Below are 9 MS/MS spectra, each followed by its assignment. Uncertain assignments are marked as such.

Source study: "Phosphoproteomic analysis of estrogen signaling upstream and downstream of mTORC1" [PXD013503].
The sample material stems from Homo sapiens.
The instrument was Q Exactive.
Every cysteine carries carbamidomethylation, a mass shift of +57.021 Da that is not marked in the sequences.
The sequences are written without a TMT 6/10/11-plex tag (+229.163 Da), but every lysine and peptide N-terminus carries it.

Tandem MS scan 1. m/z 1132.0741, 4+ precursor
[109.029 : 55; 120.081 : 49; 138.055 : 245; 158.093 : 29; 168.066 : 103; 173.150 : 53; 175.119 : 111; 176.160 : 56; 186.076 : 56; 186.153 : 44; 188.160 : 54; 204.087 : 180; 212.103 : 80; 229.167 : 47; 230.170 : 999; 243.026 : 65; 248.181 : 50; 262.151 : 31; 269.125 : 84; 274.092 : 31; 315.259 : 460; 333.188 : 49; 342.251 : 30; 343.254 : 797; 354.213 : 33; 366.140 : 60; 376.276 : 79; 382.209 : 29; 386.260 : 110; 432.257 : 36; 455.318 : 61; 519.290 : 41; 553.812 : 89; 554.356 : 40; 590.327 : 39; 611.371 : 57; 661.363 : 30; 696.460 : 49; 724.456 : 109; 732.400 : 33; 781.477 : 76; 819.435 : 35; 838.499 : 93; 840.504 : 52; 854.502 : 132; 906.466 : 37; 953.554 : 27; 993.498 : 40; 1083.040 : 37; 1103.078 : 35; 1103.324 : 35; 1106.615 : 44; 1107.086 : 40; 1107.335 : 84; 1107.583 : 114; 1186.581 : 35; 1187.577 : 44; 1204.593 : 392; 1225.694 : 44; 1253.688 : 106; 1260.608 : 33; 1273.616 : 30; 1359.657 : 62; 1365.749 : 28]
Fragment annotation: y1 +R 175.119, y2 +S 262.151, y3 +A 333.188, y4 +V 432.257, y5 +S 519.290, y6 +A 590.327, y7 +A 661.363, y8 +A 732.400, y9 +S 819.435, y10 +S 906.466, y11 +S 993.498, y13 +PN 1204.593, b1 +L 343.254, b3 +PN 554.356, b4 +G 611.371, b5 +L 724.456, b6 +G 781.477, b7 +G 838.499, b10 +PNG 1106.615, b11 +F 1253.688, b13++ +PK 854.502, b15++ +PT 953.554, y1-NH3 158.093, y13-H2O 1186.581, y14-H3PO4 1273.616, y22-H3PO4++ 1083.040, y25-H3PO4++ 1260.608, y27-H3PO4++ 1359.657, a1 315.259, a5 696.460, a11 1225.694, parent-H3PO4++++ 1107.086, PN internal 212.103, PNG internal 269.125, PNGL internal 382.209, PK internal 455.318, imm. F 120.081, intact tag 230.170, parent-H3PO4++++ M+1 1107.335, parent-H3PO4++++ M+2 1107.583, y13-H2O M+1 1187.577
Peptide call: LPNGLGGPNGFPKPTPEEGPPELNRQS[+79.9663]PNSSSAAASVASR selected as M+2 95%
Monoisotopic mass: 4522.2648 Da | Protein: Probable E3 ubiquitin-protein ligase IRF2BPL (IRF2BPL, Q9H1B7) | Order not shown by the fragments: P2-N3, P8-G10, P12-K13, P14-T15, P16-S27, P28-N29

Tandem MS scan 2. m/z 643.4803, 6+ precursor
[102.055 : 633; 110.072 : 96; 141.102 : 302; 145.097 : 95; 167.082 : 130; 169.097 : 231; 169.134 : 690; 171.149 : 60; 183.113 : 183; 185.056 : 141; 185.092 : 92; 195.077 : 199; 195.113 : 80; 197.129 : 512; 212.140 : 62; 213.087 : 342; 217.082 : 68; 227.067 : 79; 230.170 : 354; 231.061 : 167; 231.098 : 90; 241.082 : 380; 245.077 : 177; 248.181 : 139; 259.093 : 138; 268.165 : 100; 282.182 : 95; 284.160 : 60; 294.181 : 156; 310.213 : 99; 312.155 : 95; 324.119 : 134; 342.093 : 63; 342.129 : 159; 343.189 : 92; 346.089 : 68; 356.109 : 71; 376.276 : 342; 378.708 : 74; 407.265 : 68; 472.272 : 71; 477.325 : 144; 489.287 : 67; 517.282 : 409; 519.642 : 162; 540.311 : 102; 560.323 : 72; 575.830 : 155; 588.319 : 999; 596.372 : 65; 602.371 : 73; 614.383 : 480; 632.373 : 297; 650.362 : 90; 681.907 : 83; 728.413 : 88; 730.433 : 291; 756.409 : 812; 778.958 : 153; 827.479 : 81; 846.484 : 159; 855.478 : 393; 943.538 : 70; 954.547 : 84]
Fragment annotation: -
Peptide call: no reliable match

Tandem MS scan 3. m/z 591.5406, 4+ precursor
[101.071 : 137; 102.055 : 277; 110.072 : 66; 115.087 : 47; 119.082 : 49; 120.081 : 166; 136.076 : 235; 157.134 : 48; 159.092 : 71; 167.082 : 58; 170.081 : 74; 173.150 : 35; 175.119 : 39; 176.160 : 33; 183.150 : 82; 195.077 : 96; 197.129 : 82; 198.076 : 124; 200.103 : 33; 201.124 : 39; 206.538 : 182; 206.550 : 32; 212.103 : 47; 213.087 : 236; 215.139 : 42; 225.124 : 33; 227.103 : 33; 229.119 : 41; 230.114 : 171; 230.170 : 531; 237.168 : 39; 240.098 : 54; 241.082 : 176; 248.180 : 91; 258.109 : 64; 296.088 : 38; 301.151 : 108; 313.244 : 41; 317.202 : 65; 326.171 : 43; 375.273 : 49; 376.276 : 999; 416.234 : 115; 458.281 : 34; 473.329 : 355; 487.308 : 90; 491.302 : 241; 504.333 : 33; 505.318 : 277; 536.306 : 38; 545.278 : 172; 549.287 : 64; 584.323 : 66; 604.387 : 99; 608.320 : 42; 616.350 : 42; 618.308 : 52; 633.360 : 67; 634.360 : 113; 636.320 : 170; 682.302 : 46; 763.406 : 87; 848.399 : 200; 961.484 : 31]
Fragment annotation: y1 +K 376.276, y2 +E 505.318, y3 +E 634.360, y4 +E 763.406, b1 +S 317.202, y2-H2O 487.308, y3-H2O 616.350, b3-H2O 549.287, b4-H3PO4 636.320, b6-H3PO4 848.399, b7-H3PO4 961.484, TQA internal 301.151, PDI internal 326.171, imm. Q 101.071, imm. E 102.055, imm. Y 136.076, intact tag 230.170
Peptide call: SYSS[+79.9663]PDITQAIQEEEK 55%; alternatively SYS[+79.9663]SPDITQAIQEEEK 45%
Localization is not certain.
Protein: Ubiquitin carboxyl-terminal hydrolase 8 (USP8, P40818)

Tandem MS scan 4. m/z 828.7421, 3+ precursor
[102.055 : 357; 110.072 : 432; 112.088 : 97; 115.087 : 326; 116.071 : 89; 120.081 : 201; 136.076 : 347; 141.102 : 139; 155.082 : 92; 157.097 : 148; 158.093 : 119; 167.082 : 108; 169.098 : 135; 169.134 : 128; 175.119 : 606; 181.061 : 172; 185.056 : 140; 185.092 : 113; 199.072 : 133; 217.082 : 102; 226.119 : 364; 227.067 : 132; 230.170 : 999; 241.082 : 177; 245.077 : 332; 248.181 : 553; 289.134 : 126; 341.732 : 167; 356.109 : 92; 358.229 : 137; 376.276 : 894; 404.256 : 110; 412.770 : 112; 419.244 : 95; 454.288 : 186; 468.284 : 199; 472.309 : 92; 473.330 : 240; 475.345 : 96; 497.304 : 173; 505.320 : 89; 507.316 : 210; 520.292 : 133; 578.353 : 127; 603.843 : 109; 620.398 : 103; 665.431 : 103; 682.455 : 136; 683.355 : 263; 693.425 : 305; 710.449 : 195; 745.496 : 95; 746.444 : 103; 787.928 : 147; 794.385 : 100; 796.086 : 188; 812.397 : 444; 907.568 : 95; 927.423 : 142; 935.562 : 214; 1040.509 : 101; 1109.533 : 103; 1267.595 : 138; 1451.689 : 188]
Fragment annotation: y1 +R 175.119, y3 +LM 419.244, y4 +T 520.292, y5 +Y 683.355, y6 +E 812.397, y7 +D 927.423, y8 +L 1040.509, b1 +Q 358.229, b4 +RPV 710.449, b5++ +P 404.256, b6 +Q 935.562, b6++ 468.284, b9++ +PSS 603.843, y1-NH3 158.093, y2-NH3 289.134, y6-H2O 794.385, y9-H3PO4 1109.533, y11-H3PO4 1267.595, y13-H3PO4 1451.689, b2-NH3 497.304, b4-NH3 693.425, b13-H3PO4++ 787.928, a4 682.455, a6 907.568, parent-H3PO4+++ 796.086, imm. E 102.055, imm. R-NH3 112.088, imm. Y 136.076, intact tag 230.170
Peptide call: QRPVPQPSSAS[+79.9663]LDEYTLMR 95%
Monoisotopic mass: 2483.2083 Da | Protein: Insulin receptor substrate 2 (IRS2, Q9Y4H2) | Order not shown by the fragments: R2-V4, P7-S9, A10-S11, L17-M18

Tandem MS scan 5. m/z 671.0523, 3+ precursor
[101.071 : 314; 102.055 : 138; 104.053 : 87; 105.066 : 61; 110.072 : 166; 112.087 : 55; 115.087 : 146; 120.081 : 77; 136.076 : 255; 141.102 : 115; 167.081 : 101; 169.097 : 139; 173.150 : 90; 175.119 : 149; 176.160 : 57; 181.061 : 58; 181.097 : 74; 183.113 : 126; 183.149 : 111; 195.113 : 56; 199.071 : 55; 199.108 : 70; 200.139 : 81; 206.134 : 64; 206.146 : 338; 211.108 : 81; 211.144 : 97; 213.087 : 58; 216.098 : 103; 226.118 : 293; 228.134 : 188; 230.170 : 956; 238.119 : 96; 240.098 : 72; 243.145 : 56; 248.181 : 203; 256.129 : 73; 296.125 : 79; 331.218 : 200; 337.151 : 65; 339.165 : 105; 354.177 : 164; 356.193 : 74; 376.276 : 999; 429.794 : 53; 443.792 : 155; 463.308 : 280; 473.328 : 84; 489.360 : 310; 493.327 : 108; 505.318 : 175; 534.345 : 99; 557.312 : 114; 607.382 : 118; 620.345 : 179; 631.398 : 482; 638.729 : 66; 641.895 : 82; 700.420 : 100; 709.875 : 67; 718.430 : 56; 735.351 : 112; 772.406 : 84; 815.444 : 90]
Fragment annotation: y1 +K 376.276, y2 +S 463.308, y3 +A 534.345, y4 +P 631.398, b4++ 443.792, b5++ +V 493.327, b7++ +LD 607.382, y5-H3PO4 700.420, y6-H3PO4 815.444, b8-H3PO4++ 641.895, PAS-H2O internal 238.119, PAS internal 256.129, imm. E 102.055, intact tag 230.170
Peptide call: GKIEVLDS[+79.9663]PASK 99%
Monoisotopic mass: 2010.1371 Da | Protein: NOP protein chaperone 1 (NOPCHAP1, Q8N5I9) | Order not shown by the fragments: G1-E4, L6-D7

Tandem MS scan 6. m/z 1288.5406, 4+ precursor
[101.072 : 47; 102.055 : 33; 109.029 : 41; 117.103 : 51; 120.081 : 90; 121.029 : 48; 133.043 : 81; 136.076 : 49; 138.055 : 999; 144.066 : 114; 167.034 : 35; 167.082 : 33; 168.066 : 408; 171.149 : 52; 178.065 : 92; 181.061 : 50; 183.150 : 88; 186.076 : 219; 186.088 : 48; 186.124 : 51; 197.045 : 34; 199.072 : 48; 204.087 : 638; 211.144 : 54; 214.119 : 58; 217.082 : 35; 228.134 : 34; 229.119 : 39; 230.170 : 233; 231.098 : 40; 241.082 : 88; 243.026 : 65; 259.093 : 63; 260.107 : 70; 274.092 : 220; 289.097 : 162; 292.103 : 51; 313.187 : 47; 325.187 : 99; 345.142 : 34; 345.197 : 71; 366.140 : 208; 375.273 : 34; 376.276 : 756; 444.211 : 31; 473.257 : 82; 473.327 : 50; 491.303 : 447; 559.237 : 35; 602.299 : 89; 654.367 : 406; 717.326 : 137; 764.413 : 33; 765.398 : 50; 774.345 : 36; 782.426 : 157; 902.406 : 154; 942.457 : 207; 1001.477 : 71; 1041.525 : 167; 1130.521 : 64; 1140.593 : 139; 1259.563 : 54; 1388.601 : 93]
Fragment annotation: -
Peptide call: unknown

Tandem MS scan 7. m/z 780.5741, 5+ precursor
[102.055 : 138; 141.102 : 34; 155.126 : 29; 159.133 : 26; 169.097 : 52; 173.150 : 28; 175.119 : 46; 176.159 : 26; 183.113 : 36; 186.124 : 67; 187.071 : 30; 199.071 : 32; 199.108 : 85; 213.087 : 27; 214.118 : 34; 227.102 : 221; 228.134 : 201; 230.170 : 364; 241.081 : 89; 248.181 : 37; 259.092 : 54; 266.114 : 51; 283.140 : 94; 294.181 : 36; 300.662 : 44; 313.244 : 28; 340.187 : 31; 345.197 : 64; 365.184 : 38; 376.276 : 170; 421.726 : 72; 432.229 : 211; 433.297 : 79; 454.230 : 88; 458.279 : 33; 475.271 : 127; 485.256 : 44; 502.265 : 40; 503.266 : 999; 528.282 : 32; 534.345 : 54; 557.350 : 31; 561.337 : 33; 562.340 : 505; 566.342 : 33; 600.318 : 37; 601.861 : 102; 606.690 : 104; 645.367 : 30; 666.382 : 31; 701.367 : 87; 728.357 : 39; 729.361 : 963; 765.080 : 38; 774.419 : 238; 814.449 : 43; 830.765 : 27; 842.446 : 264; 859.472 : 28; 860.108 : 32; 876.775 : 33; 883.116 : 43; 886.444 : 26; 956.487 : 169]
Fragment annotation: -
Peptide call: not identified

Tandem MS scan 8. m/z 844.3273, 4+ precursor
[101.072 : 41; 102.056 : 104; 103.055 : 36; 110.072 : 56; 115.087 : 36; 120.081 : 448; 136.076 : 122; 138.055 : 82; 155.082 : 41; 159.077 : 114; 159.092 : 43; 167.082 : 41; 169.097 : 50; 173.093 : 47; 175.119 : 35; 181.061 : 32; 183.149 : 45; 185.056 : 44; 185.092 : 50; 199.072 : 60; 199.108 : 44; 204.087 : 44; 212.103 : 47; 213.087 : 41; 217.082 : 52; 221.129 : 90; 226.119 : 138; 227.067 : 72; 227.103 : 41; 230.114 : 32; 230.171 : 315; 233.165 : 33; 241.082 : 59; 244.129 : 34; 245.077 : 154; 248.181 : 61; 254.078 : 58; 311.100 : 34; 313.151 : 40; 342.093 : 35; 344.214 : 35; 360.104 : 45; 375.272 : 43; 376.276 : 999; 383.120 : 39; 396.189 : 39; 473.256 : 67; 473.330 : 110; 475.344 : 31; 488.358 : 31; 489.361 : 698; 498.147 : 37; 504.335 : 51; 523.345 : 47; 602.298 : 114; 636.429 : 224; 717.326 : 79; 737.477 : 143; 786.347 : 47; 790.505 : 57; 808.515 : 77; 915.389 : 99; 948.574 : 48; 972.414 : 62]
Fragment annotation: -
Peptide call: no peptide assigned

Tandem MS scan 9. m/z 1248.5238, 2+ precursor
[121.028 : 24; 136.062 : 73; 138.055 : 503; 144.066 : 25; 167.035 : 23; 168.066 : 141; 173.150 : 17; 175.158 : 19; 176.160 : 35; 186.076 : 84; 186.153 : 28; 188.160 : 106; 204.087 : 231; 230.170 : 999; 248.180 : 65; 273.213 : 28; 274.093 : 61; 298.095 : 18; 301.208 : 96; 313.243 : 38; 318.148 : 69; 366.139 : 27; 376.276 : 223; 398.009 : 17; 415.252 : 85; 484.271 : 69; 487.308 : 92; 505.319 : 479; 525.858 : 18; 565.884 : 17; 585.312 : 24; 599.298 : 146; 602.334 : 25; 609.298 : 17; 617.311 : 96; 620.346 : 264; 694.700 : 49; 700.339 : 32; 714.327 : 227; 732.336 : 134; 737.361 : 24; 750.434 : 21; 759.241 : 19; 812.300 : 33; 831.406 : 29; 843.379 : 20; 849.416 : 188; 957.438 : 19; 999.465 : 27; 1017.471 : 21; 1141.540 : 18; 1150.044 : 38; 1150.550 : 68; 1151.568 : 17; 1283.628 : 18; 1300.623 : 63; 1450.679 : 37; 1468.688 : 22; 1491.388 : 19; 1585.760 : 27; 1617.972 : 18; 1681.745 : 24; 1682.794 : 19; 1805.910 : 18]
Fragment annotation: y1 +K 376.276, y2 +E 505.319, y3 +D 620.346, y5 +ND 849.416, b1 +A 301.208, b2 +N 415.252, b5 +S[+79.9663]DD 812.300, y2-H2O 487.308, y3-H2O 602.334, y5-H2O 831.406, y10-H3PO4 1300.623, y12-H3PO4 1585.760, b3-H3PO4 484.271, b4-H3PO4 599.298, b5-H3PO4 714.327, b7-H3PO4 999.465, a1 273.213, intact tag 230.170
Peptide call: ANS[+79.9663]DDERPVAS[+79.9663]DNDDEK selected as M+1 99%
Monoisotopic mass: 2494.0304 Da | Protein: RNA polymerase-associated protein LEO1 (LEO1, Q8WVC0) | Order not shown by the fragments: S3-D5, E6-D12, N13-D14